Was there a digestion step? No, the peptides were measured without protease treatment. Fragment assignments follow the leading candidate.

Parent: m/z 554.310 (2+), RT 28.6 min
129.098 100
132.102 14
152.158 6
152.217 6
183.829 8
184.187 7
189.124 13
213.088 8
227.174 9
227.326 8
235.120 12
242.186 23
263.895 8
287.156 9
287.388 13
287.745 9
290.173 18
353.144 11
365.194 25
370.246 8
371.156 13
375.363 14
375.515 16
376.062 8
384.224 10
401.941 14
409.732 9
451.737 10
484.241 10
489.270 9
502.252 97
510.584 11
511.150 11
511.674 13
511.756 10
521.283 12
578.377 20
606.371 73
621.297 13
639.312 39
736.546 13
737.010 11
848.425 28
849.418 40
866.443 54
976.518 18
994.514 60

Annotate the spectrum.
[(132.102, "y(1)"), (189.124, "y(2)"), (290.173, "y(3)"), (502.252, "y(5)"), (639.312, "y(6)"), (866.443, "y(8)"), (994.514, "y(9)"), (242.186, "b(2)"), (370.246, "b(3)"), (606.371, "b(5)"), (409.732, "b(7)²⁺"), (976.518, "b(9)"), (484.241, "y(5)-H2O"), (621.297, "y(6)-H2O"), (848.425, "y(8)-H2O"), (849.418, "y(8)-NH3"), (451.737, "b(8)-NH3²⁺"), (578.377, "a(5)"), (213.088, "internal PD"), (235.120, "internal HP"), (365.194, "internal QVH"), (371.156, "internal PDTG")]

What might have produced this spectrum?
LKQVHPDTGI 99%

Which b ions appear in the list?
b2, b3, b5, b7 and b9.